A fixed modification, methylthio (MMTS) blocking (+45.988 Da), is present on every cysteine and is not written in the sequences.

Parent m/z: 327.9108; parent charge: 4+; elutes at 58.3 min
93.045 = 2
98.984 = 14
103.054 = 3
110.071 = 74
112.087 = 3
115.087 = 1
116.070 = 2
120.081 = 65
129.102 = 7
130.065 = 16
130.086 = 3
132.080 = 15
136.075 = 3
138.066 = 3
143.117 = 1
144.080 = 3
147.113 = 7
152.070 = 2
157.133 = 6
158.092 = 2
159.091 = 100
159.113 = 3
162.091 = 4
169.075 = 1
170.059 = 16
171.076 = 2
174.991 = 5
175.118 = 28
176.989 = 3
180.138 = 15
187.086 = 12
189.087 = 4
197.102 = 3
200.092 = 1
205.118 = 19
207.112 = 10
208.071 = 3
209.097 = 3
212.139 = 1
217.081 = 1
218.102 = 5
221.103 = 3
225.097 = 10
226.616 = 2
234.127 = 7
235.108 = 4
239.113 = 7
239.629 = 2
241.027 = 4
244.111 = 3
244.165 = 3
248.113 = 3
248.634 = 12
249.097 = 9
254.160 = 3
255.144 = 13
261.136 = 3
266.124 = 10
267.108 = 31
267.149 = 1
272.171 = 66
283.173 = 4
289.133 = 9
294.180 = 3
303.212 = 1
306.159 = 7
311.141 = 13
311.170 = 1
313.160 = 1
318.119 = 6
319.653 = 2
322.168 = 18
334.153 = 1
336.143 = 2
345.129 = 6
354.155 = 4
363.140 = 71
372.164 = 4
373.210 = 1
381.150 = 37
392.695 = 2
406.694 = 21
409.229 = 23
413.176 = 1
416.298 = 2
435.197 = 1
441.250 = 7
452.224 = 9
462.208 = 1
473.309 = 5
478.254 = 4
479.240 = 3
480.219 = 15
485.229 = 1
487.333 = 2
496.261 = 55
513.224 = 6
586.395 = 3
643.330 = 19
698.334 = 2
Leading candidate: HENVWFSHPR [99%]
Modifications: none; Elemental formula: C60H81N19O15; Precursor mass error: -1.4 ppm; Bond coverage: 8 of 9; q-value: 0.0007
Peaks accounted for: Imm-H at 110.07, Imm-R-NH3 at 112.09, Imm-F at 120.08, y1-NH3+ at 158.09, Imm-W at 159.09, y1+ at 175.12, SH-CO internal at 197.10, y3++ at 205.12, FS-CO internal at 207.11, SH internal at 225.10, FS internal at 235.11, a2+ at 239.11, y4-H2O++ at 239.63, y4++ at 248.63, b2-H2O+ at 249.10, y2-H2O+ at 254.16, y2-NH3+ at 255.14, b2+ at 267.11, y2+ at 272.17, WF-CO internal at 306.16, y5-H2O++ at 313.16, y5++ at 322.17, WF internal at 334.15, FSH-H2O internal at 354.16, b3-H2O+ at 363.14, FSH internal at 372.16, b3+ at 381.15, y6-NH3++ at 406.69, y3+ at 409.23, a4+ at 452.22, b4-H2O+ at 462.21, y4-H2O+ at 478.25, y4-NH3+ at 479.24, b4+ at 480.22, y4+ at 496.26, y5+ at 643.33

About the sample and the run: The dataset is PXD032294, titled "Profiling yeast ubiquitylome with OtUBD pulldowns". Sample from Saccharomyces cerevisiae. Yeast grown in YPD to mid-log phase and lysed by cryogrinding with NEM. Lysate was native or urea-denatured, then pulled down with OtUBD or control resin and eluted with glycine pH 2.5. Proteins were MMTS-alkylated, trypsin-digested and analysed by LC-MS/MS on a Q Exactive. Sample details: material: whole cell lysate, affinity pulldown eluate; medium: YPD; time: mid-exponential phase. Digest: trypsin. Mass spectrometer used: Q Exactive.